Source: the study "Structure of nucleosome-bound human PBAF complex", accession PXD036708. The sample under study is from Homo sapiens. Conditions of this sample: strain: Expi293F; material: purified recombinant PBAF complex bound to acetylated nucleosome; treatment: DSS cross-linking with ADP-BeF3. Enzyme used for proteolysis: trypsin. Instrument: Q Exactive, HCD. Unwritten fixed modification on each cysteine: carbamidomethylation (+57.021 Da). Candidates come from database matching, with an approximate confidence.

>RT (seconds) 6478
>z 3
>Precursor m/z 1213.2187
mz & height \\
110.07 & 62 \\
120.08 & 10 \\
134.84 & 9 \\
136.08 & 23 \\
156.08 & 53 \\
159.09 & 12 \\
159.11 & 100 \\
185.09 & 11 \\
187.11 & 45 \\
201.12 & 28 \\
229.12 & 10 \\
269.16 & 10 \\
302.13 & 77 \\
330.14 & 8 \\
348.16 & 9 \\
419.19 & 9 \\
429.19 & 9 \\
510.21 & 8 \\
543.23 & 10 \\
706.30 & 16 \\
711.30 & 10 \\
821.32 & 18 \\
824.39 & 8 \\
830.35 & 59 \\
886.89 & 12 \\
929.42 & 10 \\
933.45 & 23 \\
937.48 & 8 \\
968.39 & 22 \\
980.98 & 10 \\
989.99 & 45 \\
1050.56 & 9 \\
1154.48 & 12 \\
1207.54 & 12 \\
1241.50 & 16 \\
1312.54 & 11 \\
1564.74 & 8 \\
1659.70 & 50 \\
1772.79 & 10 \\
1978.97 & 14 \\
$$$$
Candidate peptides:
1. SVDLGEDNVTEQTNHIIIPSYASWFDYNCIH, 0.99
Molecular formula: C161H233N41O54S; Monoisotopic mass: 3636.6467 Da; Bond coverage: 16 of 30; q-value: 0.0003; Protein match: SWI/SNF complex subunit SMARCC1 (SMARCC1, Q92922); Protein positions: 434-464; Species: Homo sapiens
Peak annotations:
mz,ion
156.08,y1 +H
269.16,y2 +I
429.19,y3 +C
543.23,y4 +N
706.30,y5 +Y
821.32,y6 +D
968.39,y7 +F
1154.48,y8 +W
1241.50,y9 +S
1312.54,y10 +A
1659.70,y13 +PSY
886.89,y14 2+ +I
187.11,b2 +SV
302.13,b3 +D
830.35,b8
929.42,b9 +V
933.45,b17 2+
1978.97,b18 +I
989.99,b18 2+
980.98,b18-H2O 2+
159.11,a2
1207.54,precursor-NH3 3+
185.09,int PS
201.12,int VT
229.12,int DL
330.14,int PSY-H2O
348.16,int PSY
419.19,int PSYA
110.07,immonium H
120.08,immonium F
136.08,immonium Y
159.09,immonium W